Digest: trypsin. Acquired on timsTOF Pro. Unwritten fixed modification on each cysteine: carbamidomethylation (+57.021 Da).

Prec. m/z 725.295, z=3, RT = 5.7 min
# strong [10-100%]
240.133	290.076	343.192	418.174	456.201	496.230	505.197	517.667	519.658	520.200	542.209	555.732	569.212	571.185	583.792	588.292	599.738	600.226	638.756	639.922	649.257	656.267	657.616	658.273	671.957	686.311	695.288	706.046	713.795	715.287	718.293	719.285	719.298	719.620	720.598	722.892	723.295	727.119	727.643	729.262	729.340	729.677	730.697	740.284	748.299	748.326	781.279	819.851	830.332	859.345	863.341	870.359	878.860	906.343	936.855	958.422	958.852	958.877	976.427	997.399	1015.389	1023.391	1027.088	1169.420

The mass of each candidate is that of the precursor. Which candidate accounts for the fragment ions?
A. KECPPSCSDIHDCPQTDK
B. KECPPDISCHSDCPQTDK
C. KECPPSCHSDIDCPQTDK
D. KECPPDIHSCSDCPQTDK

Result: C, KECPPSCHSDIDCPQTDK. How many b and y ions match? 12 for A, 10 for B, 14 for C and 10 for D.

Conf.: near certain, 99%
Peak labels: {"240.133": "b2-H2O", "290.076": "int. EC", "418.174": "b3", "542.209": "b9^2", "569.212": "int. PSCHS", "588.292": "y5", "599.738": "b10^2", "656.267": "b11^2", "658.273": "y11^2", "713.795": "b12^2", "719.298": "parent-H2O^3", "719.620": "parent-NH3^3", "748.326": "y6", "830.332": "y14^2", "859.345": "b7", "863.341": "y7", "870.359": "y15-NH3^2", "878.860": "y15^2", "906.343": "b15^2", "958.422": "y8-H2O", "958.877": "y16^2", "976.427": "y8", "1023.391": "y17^2"}